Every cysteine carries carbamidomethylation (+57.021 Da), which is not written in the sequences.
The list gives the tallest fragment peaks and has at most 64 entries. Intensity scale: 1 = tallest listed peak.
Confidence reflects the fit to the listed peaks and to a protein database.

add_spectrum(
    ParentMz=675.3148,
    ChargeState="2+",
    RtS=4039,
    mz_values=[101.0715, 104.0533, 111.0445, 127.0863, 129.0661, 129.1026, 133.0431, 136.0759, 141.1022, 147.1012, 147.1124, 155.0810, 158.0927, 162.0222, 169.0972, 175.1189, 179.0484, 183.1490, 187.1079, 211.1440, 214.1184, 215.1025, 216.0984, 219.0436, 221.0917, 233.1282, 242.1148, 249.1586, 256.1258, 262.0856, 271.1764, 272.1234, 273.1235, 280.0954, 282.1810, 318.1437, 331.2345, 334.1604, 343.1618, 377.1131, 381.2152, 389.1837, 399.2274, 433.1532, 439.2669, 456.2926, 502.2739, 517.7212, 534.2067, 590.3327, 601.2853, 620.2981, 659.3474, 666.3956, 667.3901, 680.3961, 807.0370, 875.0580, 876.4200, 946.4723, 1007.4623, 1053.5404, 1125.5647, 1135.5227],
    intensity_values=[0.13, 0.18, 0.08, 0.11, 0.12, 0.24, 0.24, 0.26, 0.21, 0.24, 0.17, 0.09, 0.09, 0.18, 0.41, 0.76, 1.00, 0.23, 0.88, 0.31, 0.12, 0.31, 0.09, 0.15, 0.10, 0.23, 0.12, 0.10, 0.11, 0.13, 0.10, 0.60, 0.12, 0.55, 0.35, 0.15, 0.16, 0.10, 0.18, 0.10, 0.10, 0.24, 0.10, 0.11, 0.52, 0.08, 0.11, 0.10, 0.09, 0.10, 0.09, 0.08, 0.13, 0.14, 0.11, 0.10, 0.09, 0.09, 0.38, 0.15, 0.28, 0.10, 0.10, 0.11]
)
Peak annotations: 147.11 y1, 331.23 y3, 590.33 y5, 876.42 y8, 1007.46 y9, 1135.52 y11, 215.10 b2, 272.12 b3, 343.16 b4, 129.10 y1-H2O, 187.11 a2, 101.07 Q immonium, 104.05 M immonium
Peptide: DVGAMGNDMQALK (99%)
Mass error: +2.6 ppm
Intensity explained: 28%
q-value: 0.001
Protein: Uncharacterized protein (CHLRE_09g395769v5, A0A2K3DEL0)
Organism: Chlamydomonas reinhardtii
Neutral mass: 1348.615 Da
Stretches of unproven order: D1-V2, G6-D8, M9-Q10, A11-L12

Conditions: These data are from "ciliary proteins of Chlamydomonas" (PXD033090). Species: Chlamydomonas reinhardtii. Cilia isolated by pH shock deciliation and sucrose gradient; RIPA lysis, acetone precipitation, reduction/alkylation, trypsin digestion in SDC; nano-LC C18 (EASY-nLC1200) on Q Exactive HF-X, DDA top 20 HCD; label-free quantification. Recorded for this sample: strain: 21gr (CC-1690, mt+); genotype: wild type; material: cilia. Enzyme: trypsin. The technique used to fragment the peptides was HCD.